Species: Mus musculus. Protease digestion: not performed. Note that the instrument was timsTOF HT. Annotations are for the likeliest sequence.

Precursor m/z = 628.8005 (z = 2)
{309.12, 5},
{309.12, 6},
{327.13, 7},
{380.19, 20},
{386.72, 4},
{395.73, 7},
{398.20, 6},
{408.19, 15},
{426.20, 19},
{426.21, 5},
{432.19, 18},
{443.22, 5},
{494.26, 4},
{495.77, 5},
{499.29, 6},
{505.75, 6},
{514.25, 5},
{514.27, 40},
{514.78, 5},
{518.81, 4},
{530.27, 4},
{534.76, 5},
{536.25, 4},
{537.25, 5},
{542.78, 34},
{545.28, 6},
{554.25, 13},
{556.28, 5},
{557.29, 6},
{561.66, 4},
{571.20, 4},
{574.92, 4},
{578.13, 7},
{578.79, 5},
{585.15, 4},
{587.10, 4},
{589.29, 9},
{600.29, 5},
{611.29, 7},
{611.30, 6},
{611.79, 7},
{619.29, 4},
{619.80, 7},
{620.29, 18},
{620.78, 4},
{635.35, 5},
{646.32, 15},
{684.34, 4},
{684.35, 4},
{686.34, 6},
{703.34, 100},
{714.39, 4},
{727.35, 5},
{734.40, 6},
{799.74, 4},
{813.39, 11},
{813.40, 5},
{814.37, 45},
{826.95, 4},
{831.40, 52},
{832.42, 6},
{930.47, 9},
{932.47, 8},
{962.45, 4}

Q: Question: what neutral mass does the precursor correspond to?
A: The m/z less the proton mass (1.00728), all multiplied by 2, is 1255.586 Da.

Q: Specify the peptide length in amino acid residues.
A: It contains 12 residues.

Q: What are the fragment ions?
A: 432.19: y3 +HFE; 545.28: y4 +I; 646.32: y5 +T; 703.34: y6 +G; 831.40: y7 +Q; 930.47: y8 +V; 514.27: y9++ +P; 542.78: y10++ +G; 600.29: y11++ +D; 327.13: b4; 426.20: b5 +V; 554.25: b6 +Q; 611.29: b7 +G; 962.45: b10 +TIH; 813.39: y7-H2O; 814.37: y7-NH3; 505.75: y9-NH3++; 309.12: b4-H2O; 408.19: b5-H2O; 536.25: b6-H2O; 619.80: precursor-H2O++; 620.29: precursor-NH3++

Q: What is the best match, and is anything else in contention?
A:
1. GDGPVQGTIHFE | 99%

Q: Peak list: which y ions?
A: y3, y4, y5, y6, y7, y8, y9, y10 and y11.